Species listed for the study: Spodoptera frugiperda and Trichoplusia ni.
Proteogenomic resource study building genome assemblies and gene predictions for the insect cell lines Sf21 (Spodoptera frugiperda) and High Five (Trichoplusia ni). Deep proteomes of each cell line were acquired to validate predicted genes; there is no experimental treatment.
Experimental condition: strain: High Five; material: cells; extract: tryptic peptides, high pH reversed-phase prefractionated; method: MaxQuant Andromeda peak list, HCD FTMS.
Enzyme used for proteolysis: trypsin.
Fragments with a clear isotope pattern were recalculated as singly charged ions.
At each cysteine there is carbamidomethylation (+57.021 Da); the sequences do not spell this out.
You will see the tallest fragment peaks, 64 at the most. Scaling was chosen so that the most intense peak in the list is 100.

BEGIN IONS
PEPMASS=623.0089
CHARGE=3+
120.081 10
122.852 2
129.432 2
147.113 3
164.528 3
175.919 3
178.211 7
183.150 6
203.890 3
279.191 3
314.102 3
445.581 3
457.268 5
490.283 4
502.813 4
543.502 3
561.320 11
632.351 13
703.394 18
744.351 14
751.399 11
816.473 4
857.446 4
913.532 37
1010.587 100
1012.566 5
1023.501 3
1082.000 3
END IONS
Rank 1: AGAASDSLALPPLAAAALMR
Chance of being right: 0.90
Modified residues: none; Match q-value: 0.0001; Protein's organism: Trichoplusia ni; Order not fixed by the main ion series: A1-A9, A17-R20
Peak assignments: {"y10": 1010.587, "y9": 913.532, "y7": 703.394, "b9": 744.351, "y6": 632.351, "y5": 561.320, "y9^2": 457.268, "y8": 816.473, "y4": 490.283, "b10": 857.446}